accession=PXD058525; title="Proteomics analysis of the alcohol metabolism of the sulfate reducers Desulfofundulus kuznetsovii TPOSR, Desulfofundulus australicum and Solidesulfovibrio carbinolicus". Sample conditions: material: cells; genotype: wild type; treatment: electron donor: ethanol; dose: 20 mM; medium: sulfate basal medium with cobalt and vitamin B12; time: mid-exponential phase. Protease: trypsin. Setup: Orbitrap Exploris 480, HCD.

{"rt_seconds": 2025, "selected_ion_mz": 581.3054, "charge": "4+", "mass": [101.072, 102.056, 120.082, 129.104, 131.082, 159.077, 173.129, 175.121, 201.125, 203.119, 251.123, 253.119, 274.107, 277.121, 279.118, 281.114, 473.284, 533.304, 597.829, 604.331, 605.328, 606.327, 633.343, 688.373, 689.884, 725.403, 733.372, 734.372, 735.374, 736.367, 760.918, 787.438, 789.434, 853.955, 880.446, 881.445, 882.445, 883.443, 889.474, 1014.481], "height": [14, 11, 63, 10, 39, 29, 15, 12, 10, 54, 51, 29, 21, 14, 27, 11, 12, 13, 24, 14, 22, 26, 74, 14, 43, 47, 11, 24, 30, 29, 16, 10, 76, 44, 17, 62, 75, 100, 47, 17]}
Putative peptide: SADASLAEGAALAEQLAGHDRLR
Conf.: 0.99
PTMs: none; Elemental formula: C96H160N32O35; Error: +8.6 ppm; Share of listed intensity explained: 49%; Backbone bonds with an ion: 13 of 22; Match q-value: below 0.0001; Measured neutral mass: 2321.192 Da; Residues the ladder does not order: S1-A2, A4-L6, Q15-H19, D20-L22
Explained peaks: immonium Q = 101.072 | immonium E = 102.056 | a2 = 131.082 | b2 = 159.077 | int SL-CO = 173.129 | y1 = 175.121 | int SL = 201.125 | b3 = 274.107 | y9²⁺ = 533.304 | y10²⁺ = 597.829 | y11²⁺ = 633.343 | y12²⁺ = 689.884 | y13²⁺ = 725.403 | y14²⁺ = 760.918 | y15²⁺ = 789.434 | y16²⁺ = 853.955 | b19²⁺ = 882.445 | y17²⁺ = 889.474
Another precursor seems to contribute: FMFEMANIR [z=2] - b2 = 279.118 | y4 = 473.284 | y5 = 604.331 | y6 = 733.372 | y7 = 880.446